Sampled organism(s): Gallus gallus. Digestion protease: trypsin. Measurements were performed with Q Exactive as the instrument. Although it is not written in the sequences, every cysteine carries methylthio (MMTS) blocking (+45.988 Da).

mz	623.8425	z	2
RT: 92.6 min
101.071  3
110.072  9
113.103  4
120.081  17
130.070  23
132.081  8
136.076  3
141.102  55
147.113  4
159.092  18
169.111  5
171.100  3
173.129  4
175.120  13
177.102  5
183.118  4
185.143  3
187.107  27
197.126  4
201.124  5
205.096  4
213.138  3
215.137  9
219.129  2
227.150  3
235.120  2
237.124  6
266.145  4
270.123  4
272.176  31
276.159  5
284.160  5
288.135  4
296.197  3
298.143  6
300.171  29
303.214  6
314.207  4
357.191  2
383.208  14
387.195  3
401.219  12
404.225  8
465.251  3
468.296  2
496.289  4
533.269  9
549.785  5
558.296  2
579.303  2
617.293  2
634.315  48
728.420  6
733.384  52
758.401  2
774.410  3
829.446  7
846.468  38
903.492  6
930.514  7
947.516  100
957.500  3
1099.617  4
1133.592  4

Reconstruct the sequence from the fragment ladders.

Precursor: m/z 623.8425; charge: 2+; neutral mass: 1245.670 Da.

y series read C-terminus first; origin at water plus a proton (19.018):
y1 175.120: +156.102 = R
y3 404.225: +229.105 = a gap that could be Q + T
y4 533.269: +129.044 = E
y5 634.315: +101.046 = T
y6 733.384: +99.069 = V
y7 846.468: +113.084 = L/I
y8 947.516: +101.048 = T
y9 1133.592: +186.076 = W
Taking the last y ion from MH+ leaves 113.09 = L/I

b series (read from the N-terminus; start 1.007, a proton):
b2 300.171: +299.164 = a gap that could be L/I + W
b3 401.219: +101.048 = T

Partial sequence: LWTLVTE[229.105 Da]R. L is written for L/I.

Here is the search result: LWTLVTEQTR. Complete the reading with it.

Gap 229.105 -> QT (229.106)
Its calculated mass is 1245.672 Da, and the precursor gives 1245.670.

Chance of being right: 99%
What each peak is:
101.071 → imm Q
159.092 → imm W
173.129 → internal VT-CO
175.120 → y_1+
201.124 → internal VT
215.137 → internal TL
270.123 → internal WT-H2O
272.176 → a_2+
288.135 → internal WT
296.197 → internal TLV-H2O
300.171 → b_2+
314.207 → internal TLV
383.208 → b_3-H2O+
387.195 → y_3-NH3+
401.219 → b_3+
404.225 → y_3+
465.251 → y_8-H2O++
496.289 → b_4-H2O+
533.269 → y_4+
558.296 → y_9-H2O++
617.293 → y_5-NH3+
634.315 → y_5+
733.384 → y_6+
829.446 → y_7-NH3+
846.468 → y_7+
947.516 → y_8+
1133.592 → y_9+